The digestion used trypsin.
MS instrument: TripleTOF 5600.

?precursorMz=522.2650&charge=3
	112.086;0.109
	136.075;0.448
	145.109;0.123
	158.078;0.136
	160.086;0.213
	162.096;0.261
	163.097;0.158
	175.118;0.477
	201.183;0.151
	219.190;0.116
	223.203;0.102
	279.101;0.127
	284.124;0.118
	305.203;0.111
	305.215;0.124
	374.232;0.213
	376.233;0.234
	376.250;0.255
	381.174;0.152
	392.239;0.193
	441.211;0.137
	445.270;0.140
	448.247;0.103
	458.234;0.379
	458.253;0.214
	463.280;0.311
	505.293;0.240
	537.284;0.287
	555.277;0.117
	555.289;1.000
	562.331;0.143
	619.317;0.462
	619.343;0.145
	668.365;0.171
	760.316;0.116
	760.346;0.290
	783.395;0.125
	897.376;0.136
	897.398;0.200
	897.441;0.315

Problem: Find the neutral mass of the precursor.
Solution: From (m/z − 1.00728) × 3 we get 1563.773 Da.

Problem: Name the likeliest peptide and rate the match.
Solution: (itraq8)-AENYDIPPADR
P(correct): 0.99

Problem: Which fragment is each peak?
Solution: imm(R-NH3) (112.086) | imm(Y) (136.075) | y1 (175.118) | int. PAD (284.124) | cleaved tag (305.215) | b1 (376.250) | int. PPAD (381.174) | y4-NH3 (441.211) | y4 (458.234) | b2 (505.293) | y5-H2O (537.284) | y5 (555.289) | b3 (619.343) | y6 (668.365) | y7 (783.395) | b5 (897.441)

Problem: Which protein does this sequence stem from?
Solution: Ubiquitin-like modifier-activating enzyme 1 (UBA1, A0ABI7WAR7), residues 884 to 894.

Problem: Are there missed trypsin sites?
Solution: None present.

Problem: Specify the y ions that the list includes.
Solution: y1, y4, y5, y6 and y7.